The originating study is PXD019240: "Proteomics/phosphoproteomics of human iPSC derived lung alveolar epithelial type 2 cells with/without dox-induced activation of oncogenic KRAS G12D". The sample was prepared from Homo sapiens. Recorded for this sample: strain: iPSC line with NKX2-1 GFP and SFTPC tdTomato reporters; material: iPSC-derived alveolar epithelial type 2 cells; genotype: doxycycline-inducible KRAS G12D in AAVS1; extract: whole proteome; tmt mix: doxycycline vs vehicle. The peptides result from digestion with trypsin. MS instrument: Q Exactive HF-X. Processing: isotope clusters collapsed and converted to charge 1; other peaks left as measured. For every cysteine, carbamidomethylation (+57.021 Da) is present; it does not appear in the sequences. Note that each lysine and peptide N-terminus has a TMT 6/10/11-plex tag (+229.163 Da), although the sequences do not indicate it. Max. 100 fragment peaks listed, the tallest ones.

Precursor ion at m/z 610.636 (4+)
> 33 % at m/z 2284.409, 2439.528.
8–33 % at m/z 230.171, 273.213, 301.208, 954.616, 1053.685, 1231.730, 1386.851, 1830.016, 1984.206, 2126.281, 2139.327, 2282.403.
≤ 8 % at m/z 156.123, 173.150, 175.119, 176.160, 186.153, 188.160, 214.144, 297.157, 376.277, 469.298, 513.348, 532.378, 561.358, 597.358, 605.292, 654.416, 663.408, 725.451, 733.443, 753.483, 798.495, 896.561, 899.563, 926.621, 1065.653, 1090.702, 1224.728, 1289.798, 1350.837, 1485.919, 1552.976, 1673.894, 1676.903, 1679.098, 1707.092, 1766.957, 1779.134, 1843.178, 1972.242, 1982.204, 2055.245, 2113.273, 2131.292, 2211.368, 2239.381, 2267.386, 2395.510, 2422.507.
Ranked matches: {"APAQKVPAQKATGQK": "99%"}
Modified residues: only the fixed ones
Share of listed intensity explained: 57%
Neutral mass: 2438.515 Da
Residues whose order the peaks leave open: P2-A3, A8-Q9, A11-T12, G13-Q14
Assigned peaks:
intact tag: 230.171
a1: 273.213
PAQ internal: 297.157
b1: 301.208
y1: 376.277
b3: 469.298
y3: 561.358
b4: 597.358
PAQK internal: 654.416
PAQKA internal: 725.451
y5: 733.443
PAQKV internal: 753.483
a5: 926.621
b5: 954.616
b6: 1053.685
y6: 1090.702
y8: 1289.798
y9: 1386.851
y10: 1485.919
a10: 1679.098
b10: 1707.092
y11: 1843.178
y14: 2139.327
prec: 2439.528